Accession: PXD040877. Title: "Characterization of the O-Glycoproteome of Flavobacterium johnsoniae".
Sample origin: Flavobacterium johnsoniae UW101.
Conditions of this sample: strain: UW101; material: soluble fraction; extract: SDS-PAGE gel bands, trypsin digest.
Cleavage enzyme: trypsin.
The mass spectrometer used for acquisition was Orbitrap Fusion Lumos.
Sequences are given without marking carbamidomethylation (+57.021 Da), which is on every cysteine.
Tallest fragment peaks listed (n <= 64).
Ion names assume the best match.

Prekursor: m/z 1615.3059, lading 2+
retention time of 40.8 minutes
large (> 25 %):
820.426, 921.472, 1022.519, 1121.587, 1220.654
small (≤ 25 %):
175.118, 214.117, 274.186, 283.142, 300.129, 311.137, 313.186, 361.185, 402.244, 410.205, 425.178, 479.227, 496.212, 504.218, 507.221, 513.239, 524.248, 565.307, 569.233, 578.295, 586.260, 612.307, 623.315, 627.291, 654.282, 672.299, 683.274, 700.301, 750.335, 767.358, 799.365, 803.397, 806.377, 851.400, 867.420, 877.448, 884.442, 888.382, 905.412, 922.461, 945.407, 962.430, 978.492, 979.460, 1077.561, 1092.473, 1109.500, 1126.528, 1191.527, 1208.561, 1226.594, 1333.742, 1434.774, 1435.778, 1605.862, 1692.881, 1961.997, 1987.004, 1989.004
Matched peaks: 175.12: y1, 214.12: internal VN, 274.19: y2, 283.14: a2, 300.13: internal NNA, 311.14: b2, 313.19: internal VNV, 361.19: internal FVN, 402.24: y3, 410.21: b3, 507.22: b4-NH3, 524.25: b4, 565.31: y4, 623.32: b5, 803.40: y7-NH3, 820.43: y7, 851.40: b7, 905.41: b8-NH3, 921.47: y8, 962.43: b9-NH3, 979.46: b9, 1022.52: y9, 1109.50: b10-NH3, 1121.59: y10, 1126.53: b10, 1208.56: b11-NH3, 1220.65: y11, 1333.74: y12, 1434.77: y13, 1435.78: y13 13C, 1605.86: y15, 1692.88: y16, 1987.00: y19-H2O
Ranking:
1. YFVNVNNAGFVPNTSGNTIVVTTPGTYQVR: 99%
Precursor mass error: -7.2 ppm
Matched intensity: 74%
Organism: Flavobacterium johnsoniae
Precursor neutral mass: 3228.597 Da
Residues whose order the peaks leave open: Y1-F2, A8-G9, V11-T14, G16-N17, P24-T26